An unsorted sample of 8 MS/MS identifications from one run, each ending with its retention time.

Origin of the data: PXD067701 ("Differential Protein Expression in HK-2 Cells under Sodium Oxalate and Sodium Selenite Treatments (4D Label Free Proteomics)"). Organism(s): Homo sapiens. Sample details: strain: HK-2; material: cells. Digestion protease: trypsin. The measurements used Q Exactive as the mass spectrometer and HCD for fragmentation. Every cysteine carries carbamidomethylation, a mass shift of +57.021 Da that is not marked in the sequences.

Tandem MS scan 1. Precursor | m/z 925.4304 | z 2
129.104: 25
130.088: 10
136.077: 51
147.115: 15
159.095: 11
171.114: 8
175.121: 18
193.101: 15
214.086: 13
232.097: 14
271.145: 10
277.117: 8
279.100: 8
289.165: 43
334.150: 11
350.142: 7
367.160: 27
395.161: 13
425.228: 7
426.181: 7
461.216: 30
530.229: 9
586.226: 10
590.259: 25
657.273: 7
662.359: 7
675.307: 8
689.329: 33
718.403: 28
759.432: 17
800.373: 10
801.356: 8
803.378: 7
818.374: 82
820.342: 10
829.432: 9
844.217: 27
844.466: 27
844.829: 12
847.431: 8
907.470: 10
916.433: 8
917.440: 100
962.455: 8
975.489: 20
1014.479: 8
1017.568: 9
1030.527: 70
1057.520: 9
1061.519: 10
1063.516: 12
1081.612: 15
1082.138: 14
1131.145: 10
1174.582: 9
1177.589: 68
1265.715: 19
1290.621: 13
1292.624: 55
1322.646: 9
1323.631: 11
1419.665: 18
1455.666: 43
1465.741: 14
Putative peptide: SSGYYDFLVEVEGDNR
Match confidence: almost certain
Fragment matches: 917.440: y(8), 818.374: y(7), 1030.527: y(9), 1177.589: y(10), 1292.624: y(11), 136.077: imm. Y, 289.165: y(2), 689.329: y(6), 461.216: y(4), 590.259: y(5), 175.121: y(1), 232.097: b(3), 395.161: b(4), 214.086: b(3)-H2O, 279.100: internal-YD
Eluted at 93.0 min

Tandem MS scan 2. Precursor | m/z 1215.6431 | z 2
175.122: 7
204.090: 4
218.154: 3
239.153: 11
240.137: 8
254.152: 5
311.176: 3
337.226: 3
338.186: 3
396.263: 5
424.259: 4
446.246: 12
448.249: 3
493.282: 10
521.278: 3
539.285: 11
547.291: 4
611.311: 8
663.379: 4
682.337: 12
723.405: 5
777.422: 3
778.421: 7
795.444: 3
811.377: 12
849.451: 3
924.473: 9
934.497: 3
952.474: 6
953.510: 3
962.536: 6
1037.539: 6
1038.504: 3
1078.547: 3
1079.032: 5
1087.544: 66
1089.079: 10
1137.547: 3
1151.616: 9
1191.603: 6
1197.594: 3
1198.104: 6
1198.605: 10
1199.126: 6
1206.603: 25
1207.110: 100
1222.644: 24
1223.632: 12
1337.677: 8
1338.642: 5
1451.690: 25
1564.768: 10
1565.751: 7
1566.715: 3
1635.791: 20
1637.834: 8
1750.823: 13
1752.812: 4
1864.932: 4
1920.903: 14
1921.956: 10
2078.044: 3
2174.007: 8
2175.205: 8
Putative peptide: QKPGVGLDAINDANLLEACIYR
Match confidence: almost certain
Fragment matches: 1207.110: p-NH3^2, 1087.544: y(20)^2, 1206.603: p-H2O^2, 1451.690: y(12), 1222.644: y(10), 1635.791: y(14), 1750.823: y(15), 682.337: y(5), 811.377: y(6), 539.285: internal-PGVGLD, 239.153: b(2)-H2O, 1564.768: y(13), 493.282: b(5)-NH3, 924.473: y(7), 1151.616: y(21)^2, 240.137: b(2)-NH3, 1337.677: y(11), 778.421: b(8)-NH3, 175.122: y(1), 952.474: y(17)-NH3^2, 1191.603: b(12)-NH3, 962.536: b(10)-NH3, 1037.539: y(8), 254.152: internal-PGV, 1079.032: y(20)-NH3^2, 663.379: b(7)-NH3, 424.259: internal-PGVGL, 849.451: b(9)-NH3, 777.422: b(8)-H2O, 338.186: y(2), 1078.547: y(20)-H2O^2, 795.444: b(8)
Eluted at 98.7 min

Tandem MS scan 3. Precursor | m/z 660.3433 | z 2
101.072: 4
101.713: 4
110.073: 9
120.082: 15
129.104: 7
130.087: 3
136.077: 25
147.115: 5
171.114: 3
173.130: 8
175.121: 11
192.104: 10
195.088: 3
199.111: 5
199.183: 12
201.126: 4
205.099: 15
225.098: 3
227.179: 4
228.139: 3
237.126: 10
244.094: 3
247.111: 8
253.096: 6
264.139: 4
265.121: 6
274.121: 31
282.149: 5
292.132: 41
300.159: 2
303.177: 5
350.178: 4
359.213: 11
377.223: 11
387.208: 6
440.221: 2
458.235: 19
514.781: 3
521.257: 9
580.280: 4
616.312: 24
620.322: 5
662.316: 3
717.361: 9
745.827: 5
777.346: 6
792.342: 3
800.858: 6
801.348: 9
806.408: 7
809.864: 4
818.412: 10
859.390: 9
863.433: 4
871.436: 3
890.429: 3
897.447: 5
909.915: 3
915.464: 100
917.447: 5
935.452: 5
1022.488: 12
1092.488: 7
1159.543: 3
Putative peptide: FGSLPTTPSEQR
Match confidence: almost certain
Fragment matches: 915.464: y(8), 292.132: b(3), 274.121: b(3)-H2O, 616.312: y(5), 458.235: y(8)^2, 120.082: imm. F, 205.099: b(2), 175.121: y(1), 818.412: y(7), 717.361: y(6), 173.130: internal-SL-CO, 387.208: b(4)-H2O, 282.149: internal-PTT-H2O, 897.447: y(8)-H2O, 199.111: internal-PT, 350.178: y(6)-H2O^2, 101.072: imm. Q, 264.139: a(3), 201.126: internal-SL, 171.114: internal-PT-CO, 514.781: y(9)^2, 300.159: internal-PTT
Eluted at 24.5 min

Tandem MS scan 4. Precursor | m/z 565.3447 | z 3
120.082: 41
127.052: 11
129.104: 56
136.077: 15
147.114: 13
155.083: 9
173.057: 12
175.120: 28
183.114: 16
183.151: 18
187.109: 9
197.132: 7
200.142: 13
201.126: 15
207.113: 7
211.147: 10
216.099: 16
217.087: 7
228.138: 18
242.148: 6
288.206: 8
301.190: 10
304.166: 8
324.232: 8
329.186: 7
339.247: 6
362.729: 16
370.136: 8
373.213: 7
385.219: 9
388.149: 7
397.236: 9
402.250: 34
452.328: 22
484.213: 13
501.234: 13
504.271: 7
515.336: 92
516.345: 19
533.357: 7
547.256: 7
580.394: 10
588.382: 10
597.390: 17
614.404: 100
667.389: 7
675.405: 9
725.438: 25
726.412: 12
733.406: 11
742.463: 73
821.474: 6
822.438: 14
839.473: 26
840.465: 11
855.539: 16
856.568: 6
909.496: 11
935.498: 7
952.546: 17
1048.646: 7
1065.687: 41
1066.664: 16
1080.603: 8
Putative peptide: GDTNIKPILQVINIR
Match confidence: almost certain
Fragment matches: 614.404: y(5), 515.336: y(4), 742.463: y(6), 1065.687: y(9), 402.250: y(3), 175.120: y(1), 839.473: b(8), 725.438: y(6)-NH3, 452.328: internal-IKPI, 228.138: internal-NI, 183.151: internal-PI-CO, 952.546: b(9), 597.390: y(10)^2, 216.099: internal-TN, 855.539: y(7), 822.438: b(8)-NH3, 200.142: internal-NI-CO, 501.234: b(5), 484.213: b(5)-NH3, 173.057: b(2), 211.147: internal-PI, 385.219: y(3)-NH3, 324.232: internal-PIL, 288.206: y(2), 1080.603: b(10), 370.136: b(4)-H2O, 533.357: y(9)^2, 388.149: b(4), 1048.646: y(9)-NH3, 329.186: internal-TNI
Eluted at 87.1 min

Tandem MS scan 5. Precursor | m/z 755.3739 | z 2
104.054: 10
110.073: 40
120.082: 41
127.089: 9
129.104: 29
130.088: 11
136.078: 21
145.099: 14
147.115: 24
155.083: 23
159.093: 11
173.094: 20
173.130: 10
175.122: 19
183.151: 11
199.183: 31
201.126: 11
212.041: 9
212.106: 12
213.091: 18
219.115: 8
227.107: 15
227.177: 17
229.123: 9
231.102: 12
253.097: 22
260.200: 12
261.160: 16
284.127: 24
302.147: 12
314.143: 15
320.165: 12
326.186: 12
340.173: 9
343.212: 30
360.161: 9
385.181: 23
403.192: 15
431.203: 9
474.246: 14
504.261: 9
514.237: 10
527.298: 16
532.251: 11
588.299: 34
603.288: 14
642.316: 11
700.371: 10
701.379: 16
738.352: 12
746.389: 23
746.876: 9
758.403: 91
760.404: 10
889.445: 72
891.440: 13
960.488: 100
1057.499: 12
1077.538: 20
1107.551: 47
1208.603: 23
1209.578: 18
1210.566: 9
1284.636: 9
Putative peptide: ATETFAMGINMPAR
Match confidence: almost certain
Fragment matches: 960.488: y(9), 758.403: y(7), 889.445: y(8), 1107.551: y(10), 120.082: imm. F, 588.299: y(5), 343.212: y(3), 284.127: b(3)-H2O, 155.083: b(2)-H2O, 385.181: b(4)-H2O, 1208.603: y(11), 173.094: b(2), 175.122: y(1), 213.091: internal-TE-H2O, 701.379: y(6), 403.192: b(4), 145.099: a(2), 603.288: b(6)-H2O, 320.165: internal-TFA, 231.102: internal-TE, 326.186: y(3)-NH3, 532.251: b(5)-H2O, 104.054: imm. M, 219.115: internal-FA
Eluted at 61.1 min

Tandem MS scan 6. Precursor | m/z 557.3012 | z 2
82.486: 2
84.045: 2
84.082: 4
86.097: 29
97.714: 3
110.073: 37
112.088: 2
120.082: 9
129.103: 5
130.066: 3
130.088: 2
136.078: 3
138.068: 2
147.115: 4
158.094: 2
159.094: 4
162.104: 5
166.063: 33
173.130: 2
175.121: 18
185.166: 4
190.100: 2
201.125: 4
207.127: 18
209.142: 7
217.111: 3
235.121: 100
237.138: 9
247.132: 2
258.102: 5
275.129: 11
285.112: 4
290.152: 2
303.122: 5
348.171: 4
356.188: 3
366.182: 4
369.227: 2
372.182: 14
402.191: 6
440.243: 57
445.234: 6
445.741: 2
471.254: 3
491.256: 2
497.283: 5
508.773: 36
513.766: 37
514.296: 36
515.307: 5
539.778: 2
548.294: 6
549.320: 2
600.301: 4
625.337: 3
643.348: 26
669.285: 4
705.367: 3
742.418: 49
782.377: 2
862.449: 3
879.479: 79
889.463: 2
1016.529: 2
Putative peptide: PHHVEPLER
Match confidence: almost certain
Fragment matches: 235.121: b(2), 879.479: y(7), 440.243: y(7)^2, 742.418: y(6), 110.073: imm. H, 508.773: y(8)^2, 86.097: imm. L/I, 643.348: y(5), 207.127: a(2), 175.121: y(1), 372.182: b(3), 275.129: internal-HH, 237.138: internal-HV, 209.142: internal-HV-CO, 548.294: p-H2O^2, 366.182: internal-HVE, 600.301: b(5), 348.171: internal-HVE-H2O, 625.337: y(5)-H2O, 471.254: b(4), 217.111: b(2)-H2O, 862.449: y(7)-NH3, 112.088: imm. R-NH3, 247.132: internal-HH-CO, 84.045: imm. E-H2O, 158.094: y(1)-NH3
Eluted at 81.2 min

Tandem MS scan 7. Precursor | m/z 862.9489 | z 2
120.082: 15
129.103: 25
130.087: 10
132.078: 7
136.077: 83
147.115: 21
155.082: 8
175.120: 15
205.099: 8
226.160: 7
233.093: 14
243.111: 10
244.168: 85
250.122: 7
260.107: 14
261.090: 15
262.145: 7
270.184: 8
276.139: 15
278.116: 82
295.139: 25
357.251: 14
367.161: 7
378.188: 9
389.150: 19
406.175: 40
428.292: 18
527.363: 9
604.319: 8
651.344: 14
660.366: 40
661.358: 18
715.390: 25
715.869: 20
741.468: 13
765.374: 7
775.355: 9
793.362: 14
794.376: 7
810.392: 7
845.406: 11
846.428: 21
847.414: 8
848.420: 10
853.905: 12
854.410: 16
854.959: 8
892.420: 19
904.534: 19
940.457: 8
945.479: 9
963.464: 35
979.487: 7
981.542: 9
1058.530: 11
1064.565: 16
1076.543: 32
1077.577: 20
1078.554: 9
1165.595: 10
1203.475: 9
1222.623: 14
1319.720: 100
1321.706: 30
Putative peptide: YNQPGTCYTLVALPK
Match confidence: almost certain
Fragment matches: 1319.720: y(12), 244.168: y(2), 136.077: imm. Y, 278.116: b(2), 406.175: b(3), 660.366: y(12)^2, 715.390: y(13)-H2O^2, 129.103: y(1)-H2O, 147.115: y(1), 715.869: y(13)-NH3^2, 389.150: b(3)-NH3, 428.292: y(4), 261.090: b(2)-NH3, 357.251: y(3), 651.344: y(12)-H2O^2, 260.107: b(2)-H2O, 130.087: y(1)-NH3, 243.111: internal-NQ, 378.188: a(3), 527.363: y(5), 155.082: internal-PG, 250.122: a(2), 226.160: y(2)-H2O
Eluted at 64.2 min

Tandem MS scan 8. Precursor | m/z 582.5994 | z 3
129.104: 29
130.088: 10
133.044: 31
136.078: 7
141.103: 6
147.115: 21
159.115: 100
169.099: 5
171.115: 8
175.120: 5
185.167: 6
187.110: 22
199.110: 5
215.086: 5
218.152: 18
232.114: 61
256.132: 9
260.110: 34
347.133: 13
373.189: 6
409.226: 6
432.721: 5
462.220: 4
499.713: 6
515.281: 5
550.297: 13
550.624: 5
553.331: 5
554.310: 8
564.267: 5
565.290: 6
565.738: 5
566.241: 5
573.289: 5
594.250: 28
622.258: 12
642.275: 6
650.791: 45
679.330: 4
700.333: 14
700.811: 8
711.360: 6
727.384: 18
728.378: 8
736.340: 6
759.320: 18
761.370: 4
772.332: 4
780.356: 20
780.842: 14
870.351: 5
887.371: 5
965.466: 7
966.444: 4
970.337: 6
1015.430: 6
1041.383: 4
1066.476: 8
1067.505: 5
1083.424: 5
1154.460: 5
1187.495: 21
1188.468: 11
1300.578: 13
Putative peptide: SVCVLGDQQHCDEAK
Match confidence: almost certain
Fragment matches: 159.115: a(2), 232.114: internal-VC-CO, 650.791: y(11)^2, 260.110: internal-VC, 133.044: imm. C(cam), 129.104: y(1)-H2O, 594.250: y(10)^2, 187.110: b(2), 147.115: y(1), 1187.495: y(10), 759.320: y(6), 218.152: y(2), 700.333: y(12)^2, 1300.578: y(11), 622.258: y(5), 130.088: y(1)-NH3, 171.115: internal-LG, 642.275: y(11)-NH3^2, 1015.430: y(8), 499.713: y(8)-NH3^2, 169.099: b(2)-H2O, 566.241: y(9)^2 M+1, 565.738: y(9)^2, 887.371: y(7), 870.351: y(7)-NH3, 462.220: y(4)
Eluted at 18.2 min